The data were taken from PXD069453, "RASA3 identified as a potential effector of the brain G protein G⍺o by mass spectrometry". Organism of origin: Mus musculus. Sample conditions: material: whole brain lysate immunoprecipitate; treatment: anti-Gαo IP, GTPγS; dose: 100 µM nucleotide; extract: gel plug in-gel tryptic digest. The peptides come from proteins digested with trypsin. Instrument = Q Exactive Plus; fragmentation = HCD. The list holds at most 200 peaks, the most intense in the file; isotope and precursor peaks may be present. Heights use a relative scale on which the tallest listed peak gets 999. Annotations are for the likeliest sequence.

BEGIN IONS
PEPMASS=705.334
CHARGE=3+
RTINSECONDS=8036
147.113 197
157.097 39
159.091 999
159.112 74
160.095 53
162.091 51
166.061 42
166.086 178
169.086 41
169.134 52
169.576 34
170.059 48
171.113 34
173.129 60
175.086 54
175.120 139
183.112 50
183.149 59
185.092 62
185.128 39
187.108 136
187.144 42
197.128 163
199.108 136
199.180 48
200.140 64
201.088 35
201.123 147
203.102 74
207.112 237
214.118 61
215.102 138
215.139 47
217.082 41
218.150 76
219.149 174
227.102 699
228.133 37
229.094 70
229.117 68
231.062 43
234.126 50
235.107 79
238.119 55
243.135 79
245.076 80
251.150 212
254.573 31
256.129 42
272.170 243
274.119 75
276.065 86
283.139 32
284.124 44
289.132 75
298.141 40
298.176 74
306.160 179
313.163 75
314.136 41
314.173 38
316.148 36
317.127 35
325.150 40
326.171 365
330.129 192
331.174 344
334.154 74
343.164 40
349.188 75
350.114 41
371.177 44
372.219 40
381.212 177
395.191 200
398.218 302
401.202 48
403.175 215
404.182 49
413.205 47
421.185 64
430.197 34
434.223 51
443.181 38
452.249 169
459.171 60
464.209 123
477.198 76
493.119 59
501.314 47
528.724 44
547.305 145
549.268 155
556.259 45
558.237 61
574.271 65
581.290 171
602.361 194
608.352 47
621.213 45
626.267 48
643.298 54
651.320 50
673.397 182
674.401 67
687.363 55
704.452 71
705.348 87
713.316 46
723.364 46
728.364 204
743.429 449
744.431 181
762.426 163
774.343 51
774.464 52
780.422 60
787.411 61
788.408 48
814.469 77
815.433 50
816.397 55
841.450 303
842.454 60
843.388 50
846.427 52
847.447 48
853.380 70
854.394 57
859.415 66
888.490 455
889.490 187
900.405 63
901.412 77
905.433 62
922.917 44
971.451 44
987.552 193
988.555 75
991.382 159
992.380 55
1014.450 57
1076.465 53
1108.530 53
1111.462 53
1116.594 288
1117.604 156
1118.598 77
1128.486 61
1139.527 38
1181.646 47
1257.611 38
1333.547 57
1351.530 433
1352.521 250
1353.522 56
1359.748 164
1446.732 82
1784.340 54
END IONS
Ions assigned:
147.113 y1+
185.092 b2-H2O+
200.140 y2-H2O+
201.123 y2-NH3+
203.102 b2+
218.150 y2+
314.136 b3-H2O+
381.212 y3+
443.181 b4-H2O+
452.249 y4+
556.259 b5-H2O+
574.271 b5+
581.290 y5+
728.364 y6+
816.397 b7+
843.388 y7+
900.405 y8+
1014.450 y9+
1111.462 y10-NH3+
1128.486 y10+
Best hit: TTEQ[Deamidated]LIEAVNNGDFEAYAK
Confidence: 85%
PTMs: deamidation on Q4 | Bonds covered: 13 of 18 | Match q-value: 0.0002 | From protein: Calcium/calmodulin-dependent protein kinase type II subunit beta (Camk2b, P28652) | Location: 417-435 | Species: Mus musculus | Observed mass: 2112.980 Da